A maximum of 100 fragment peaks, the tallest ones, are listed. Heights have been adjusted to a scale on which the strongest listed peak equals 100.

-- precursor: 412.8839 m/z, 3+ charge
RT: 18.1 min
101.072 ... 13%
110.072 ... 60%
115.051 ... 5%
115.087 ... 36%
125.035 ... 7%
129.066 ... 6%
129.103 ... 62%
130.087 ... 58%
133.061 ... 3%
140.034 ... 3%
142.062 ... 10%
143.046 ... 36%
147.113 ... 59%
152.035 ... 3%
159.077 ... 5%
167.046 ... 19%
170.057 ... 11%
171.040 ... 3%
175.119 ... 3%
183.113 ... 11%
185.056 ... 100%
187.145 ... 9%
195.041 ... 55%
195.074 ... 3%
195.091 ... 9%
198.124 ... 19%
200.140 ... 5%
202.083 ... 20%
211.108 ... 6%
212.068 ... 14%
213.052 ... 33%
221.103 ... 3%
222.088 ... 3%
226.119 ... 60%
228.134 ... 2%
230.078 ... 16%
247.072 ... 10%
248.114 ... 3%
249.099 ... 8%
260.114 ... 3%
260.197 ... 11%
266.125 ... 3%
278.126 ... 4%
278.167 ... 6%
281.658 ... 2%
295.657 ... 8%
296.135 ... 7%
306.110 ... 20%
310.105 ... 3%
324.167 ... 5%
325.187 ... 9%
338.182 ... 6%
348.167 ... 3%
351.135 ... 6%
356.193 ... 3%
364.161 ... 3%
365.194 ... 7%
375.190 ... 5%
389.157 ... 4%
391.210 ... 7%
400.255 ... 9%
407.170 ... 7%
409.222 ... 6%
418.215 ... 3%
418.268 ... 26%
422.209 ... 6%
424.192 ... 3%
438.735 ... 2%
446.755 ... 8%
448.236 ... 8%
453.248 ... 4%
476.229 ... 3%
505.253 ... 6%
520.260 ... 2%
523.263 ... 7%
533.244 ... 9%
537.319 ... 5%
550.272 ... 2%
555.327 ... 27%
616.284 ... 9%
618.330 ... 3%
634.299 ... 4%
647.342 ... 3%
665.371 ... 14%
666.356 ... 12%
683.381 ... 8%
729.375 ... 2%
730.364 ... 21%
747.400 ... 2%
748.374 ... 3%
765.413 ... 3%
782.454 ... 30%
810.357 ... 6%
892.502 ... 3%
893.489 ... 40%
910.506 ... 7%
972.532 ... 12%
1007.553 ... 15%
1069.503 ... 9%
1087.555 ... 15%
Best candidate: DNPQVQHGTIK
Reliability: confident, 99%
Modifications: none | Formula: C52H85N17O18 | Precursor error: +3.2 ppm | Intensity explained: 46% | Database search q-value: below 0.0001 | From protein: Peptidase T (HMPREF9195_00208, A0AA87NU30) | Protein positions: 154-164 | Neutral mass: 1235.630 Da
Peak assignments: 147.11 [y(1)+] | 260.20 [y(2)+] | 418.27 [y(4)+] | 555.33 [y(5)+] | 278.17 [y(5)++] | 683.38 [y(6)+] | 782.45 [y(7)+] | 910.51 [y(8)+] | 230.08 [b(2)+] | 129.10 [y(1)-H2O+] | 130.09 [y(1)-NH3+] | 400.26 [y(4)-H2O+] | 537.32 [y(5)-H2O+] | 665.37 [y(6)-H2O+] | 666.36 [y(6)-NH3+] | 892.50 [y(8)-H2O+] | 893.49 [y(8)-NH3+] | 446.76 [y(8)-H2O++] | 212.07 [b(2)-H2O+] | 213.05 [b(2)-NH3+] | 310.11 [b(3)-NH3+] | 202.08 [a(2)+] | 278.13 [internal HGT-H2O] | 296.14 [internal HGT] | 325.19 [internal PQV] | 356.19 [internal QVQ] | 365.19 [internal VQH] | 409.22 [internal HGTI] | 424.19 [internal QHGT] | 453.25 [internal PQVQ] | 101.07 [Imm-Q] | 110.07 [Imm-H]

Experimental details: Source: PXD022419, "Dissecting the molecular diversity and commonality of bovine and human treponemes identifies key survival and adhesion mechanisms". Recorded for this sample: material: cell pellet. Protein digestion was performed with trypsin. Acquisition was done on Q Exactive.